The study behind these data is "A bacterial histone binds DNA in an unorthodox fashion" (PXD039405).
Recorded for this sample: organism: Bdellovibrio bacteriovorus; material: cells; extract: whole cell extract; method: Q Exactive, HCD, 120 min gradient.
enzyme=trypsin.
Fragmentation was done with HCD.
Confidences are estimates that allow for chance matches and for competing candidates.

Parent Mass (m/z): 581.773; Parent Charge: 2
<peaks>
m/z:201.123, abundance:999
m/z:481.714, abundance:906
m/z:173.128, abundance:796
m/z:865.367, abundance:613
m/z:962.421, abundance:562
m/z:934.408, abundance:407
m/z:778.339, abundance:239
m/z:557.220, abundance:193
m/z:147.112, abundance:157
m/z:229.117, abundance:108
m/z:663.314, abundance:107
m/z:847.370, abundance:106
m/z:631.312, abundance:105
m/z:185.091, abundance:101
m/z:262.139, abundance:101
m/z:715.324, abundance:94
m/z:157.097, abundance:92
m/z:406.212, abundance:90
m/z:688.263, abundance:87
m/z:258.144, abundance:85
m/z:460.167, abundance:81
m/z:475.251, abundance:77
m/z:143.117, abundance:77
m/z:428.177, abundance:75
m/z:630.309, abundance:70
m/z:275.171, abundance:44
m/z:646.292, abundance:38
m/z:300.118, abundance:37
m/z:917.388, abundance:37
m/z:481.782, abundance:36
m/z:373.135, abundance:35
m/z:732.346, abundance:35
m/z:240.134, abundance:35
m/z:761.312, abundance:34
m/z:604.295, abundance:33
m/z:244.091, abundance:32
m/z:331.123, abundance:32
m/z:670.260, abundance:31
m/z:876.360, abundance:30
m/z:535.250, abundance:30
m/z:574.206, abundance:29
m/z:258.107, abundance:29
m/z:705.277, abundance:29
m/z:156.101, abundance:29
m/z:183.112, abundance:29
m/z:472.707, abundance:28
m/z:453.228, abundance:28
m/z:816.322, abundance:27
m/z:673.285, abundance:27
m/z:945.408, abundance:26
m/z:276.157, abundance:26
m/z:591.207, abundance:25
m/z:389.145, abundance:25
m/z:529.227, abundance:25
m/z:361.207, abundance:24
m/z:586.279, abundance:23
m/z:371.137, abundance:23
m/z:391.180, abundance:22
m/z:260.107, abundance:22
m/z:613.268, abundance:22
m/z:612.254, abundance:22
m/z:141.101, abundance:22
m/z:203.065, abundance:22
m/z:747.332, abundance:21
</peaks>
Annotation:
147.112 → y(1) +K
275.171 → y(2) +Q
406.212 → y(3) +M
535.250 → y(4) +E
663.314 → y(5) +Q
778.339 → y(6) +D
865.367 → y(7) +S
962.421 → y(8) +P
481.714 → y(8)^2+
201.123 → b(2) +SI
258.144 → y(2)-NH3
761.312 → y(6)-NH3
472.707 → y(8)-H2O^2+
183.112 → b(2)-H2O
173.128 → a(2)
157.097 → internal PS-CO
185.091 → internal PS
203.065 → internal SD
244.091 → internal DQ
258.107 → internal QE
260.107 → internal MQ
300.118 → internal PSD
331.123 → internal SDQ
371.137 → internal QEM-H2O
373.135 → internal DQE
389.145 → internal QEM
428.177 → internal PSDQ
460.167 → internal SDQE
557.220 → internal PSDQE
688.263 → internal PSDQEM
Proposed sequence: SIPSDQEMQK (99%)
Molecular formula: C47H79N13O19S
Calculated monoisotopic mass: 1161.5336 Da
Intensity explained: 75%
Bonds covered: 8 of 9
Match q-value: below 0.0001
Order not fixed by the main ion series: S1-I2